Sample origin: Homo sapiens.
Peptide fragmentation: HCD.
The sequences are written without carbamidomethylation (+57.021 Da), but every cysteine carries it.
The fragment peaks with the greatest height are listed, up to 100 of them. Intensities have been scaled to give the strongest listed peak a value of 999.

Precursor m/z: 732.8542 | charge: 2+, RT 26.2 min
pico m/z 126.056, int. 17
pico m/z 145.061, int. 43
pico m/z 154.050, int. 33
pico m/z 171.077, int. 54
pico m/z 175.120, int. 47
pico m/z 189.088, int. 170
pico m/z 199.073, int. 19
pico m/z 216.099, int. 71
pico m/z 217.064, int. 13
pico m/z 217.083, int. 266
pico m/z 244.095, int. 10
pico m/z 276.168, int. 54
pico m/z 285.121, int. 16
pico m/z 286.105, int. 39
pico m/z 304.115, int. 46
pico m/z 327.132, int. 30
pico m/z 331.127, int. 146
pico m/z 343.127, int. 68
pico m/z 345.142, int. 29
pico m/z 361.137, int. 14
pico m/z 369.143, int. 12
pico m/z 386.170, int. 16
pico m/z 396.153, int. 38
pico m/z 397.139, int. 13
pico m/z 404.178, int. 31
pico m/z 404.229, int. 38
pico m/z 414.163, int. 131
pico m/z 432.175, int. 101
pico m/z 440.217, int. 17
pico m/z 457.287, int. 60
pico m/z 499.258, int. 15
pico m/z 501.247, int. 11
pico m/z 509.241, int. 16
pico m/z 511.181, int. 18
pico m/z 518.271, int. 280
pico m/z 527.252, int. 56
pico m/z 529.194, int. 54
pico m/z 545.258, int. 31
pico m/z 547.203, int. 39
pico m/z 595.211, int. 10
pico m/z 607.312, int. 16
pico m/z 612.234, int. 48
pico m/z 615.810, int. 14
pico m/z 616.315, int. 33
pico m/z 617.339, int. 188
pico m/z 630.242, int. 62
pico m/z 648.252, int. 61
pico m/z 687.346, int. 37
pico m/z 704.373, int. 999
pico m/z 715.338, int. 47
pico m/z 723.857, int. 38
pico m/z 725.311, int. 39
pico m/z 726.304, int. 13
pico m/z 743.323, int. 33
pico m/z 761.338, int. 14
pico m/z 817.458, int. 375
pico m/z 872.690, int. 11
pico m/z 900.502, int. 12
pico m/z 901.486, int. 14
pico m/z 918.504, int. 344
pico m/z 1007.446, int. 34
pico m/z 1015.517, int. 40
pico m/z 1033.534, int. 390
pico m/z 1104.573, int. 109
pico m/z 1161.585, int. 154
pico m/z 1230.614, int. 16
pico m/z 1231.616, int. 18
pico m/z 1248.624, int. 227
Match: SESGADTISVNQTR (99%)
Calculated monoisotopic mass: 1463.6852 Da
Precursor error: +5.9 ppm
Share of listed intensity explained: 87%
Cleavages seen: 12 of 13
Protein: Rho GTPase-activating protein 7 (DLC1, Q96QB1)
Residues: 397-410
Neutral mass: 1463.694 Da
Fragment matches: {"y1": 175.120, "y2": 276.168, "y3": 404.229, "y4": 518.271, "y5": 617.339, "y6": 704.373, "y7": 817.458, "y8": 918.504, "y9": 1033.534, "y10": 1104.573, "y11": 1161.585, "y12": 1248.624, "b2": 217.083, "b3": 304.115, "b4": 361.137, "b5": 432.175, "b6": 547.203, "b7": 648.252, "b8": 761.338, "y4-NH3": 501.247, "y6-NH3": 687.346, "y8-H2O": 900.502, "y8-NH3": 901.486, "y9-H2O": 1015.517, "y12-H2O": 1230.614, "y12-H2O++": 615.810, "b2-H2O": 199.073, "b3-H2O": 286.105, "b4-H2O": 343.127, "b5-H2O": 414.163, "b6-H2O": 529.194, "b7-H2O": 630.242, "b8-H2O": 743.323, "a2": 189.088, "a5": 404.178, "SG internal": 145.061, "SGA internal": 216.099, "GAD internal": 244.095, "SGAD internal": 331.127, "ESGA internal": 345.142, "y12-H2O M+1": 1231.616}